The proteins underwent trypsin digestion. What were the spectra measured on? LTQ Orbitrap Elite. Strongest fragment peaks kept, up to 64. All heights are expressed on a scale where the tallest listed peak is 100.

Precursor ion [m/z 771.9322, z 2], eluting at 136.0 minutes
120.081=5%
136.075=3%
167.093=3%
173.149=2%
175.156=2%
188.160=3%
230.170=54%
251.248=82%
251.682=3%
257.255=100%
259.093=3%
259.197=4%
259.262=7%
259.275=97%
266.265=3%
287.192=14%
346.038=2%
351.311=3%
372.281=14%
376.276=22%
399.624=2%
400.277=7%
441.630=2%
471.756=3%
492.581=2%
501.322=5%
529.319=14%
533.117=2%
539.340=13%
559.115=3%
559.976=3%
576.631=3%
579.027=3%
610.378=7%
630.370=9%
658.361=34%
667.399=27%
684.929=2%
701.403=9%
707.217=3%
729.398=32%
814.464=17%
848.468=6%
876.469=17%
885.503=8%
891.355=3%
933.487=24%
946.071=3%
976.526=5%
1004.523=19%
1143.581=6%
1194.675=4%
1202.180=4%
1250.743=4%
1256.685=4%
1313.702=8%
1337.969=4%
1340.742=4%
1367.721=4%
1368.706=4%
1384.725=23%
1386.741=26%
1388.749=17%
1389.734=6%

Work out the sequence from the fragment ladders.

The precursor ion (m/z 771.9322, charge 2+) has a neutral mass of 1541.850 Da.

The y ladder begins at 19.018 (water plus a proton) and is read from the C-terminus:
y1 376.276: +357.258 = K(+229.16)
y2 539.340: +163.064 = Y
y3 610.378: +71.038 = A
y4 667.399: +57.021 = G
y5 814.464: +147.065 = F
y6 885.503: +71.039 = A
y8 1143.581: +258.078 = tentatively E + E
y9 1256.685: +113.104 = L/I
MH+ - last y ion: 286.17 = G with the terminal +229.16

Starting from a proton (1.007), the b series reads from the N-terminus:
b1 287.192: +286.185 = G with the terminal +229.16
b2 400.277: +113.085 = L/I
b3 529.319: +129.042 = E
b4 658.361: +129.042 = E
b5 729.398: +71.037 = A
b6 876.469: +147.071 = F
b7 933.487: +57.018 = G
b8 1004.523: +71.036 = A
The gap from the last b ion to the whole peptide (MH+, less water) is 520.32, which corresponds to a gap (could be K(+229.16) + Y, in either order)

(+229.16)-GIEEAFGAYK(+229.16) is the matched peptide, and its calculated mass is 1541.850 Da. The steps do not tell L from I, so the letters chosen there are not shown by the ladders.

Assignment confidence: very high
Peak assignments: 376.276 y1; 539.340 y2; 610.378 y3; 667.399 y4; 814.464 y5; 885.503 y6; 1143.581 y8; 1256.685 y9; 287.192 b1; 400.277 b2; 529.319 b3; 658.361 b4; 729.398 b5; 876.469 b6; 933.487 b7; 1004.523 b8; 259.197 a1; 372.281 a2; 501.322 a3; 630.370 a4; 701.403 a5; 848.468 a6; 976.526 a8; 120.081 immonium F; 136.075 immonium Y; 230.170 tag ion